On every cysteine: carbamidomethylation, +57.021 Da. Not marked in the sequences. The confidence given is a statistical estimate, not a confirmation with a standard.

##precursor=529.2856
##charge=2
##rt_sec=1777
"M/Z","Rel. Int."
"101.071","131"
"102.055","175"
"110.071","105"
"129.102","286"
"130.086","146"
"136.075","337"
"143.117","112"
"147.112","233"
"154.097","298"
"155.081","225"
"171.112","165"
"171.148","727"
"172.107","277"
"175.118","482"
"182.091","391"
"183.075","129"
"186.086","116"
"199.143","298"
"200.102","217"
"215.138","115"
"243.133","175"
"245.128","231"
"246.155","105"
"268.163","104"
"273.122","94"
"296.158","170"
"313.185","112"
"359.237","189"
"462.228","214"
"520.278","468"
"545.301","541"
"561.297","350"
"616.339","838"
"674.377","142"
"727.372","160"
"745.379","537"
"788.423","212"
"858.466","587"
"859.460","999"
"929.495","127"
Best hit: QALEAGELAR
Certainty: 0.99
Modified residues: none
Monoisotopic mass: 1056.5564 Da
Error: +0.3 ppm
Share of listed intensity explained: 52%
Bond coverage: 8 of 9
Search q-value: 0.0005
Measured neutral mass: 1056.557 Da
Annotation:
101.071 a1
102.055 imm E
172.107 a2
175.118 y1
182.091 b2-H2O
183.075 b2-NH3
200.102 b2
215.138 LE-CO internal
243.133 LE internal
246.155 y2
296.158 b3-NH3
313.185 b3
359.237 y3
520.278 precursor-H2O 2+
545.301 y5
616.339 y6
727.372 y7-H2O
745.379 y7
858.466 y8
929.495 y9

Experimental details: Enzyme: trypsin. The data come from Q Exactive HF-X.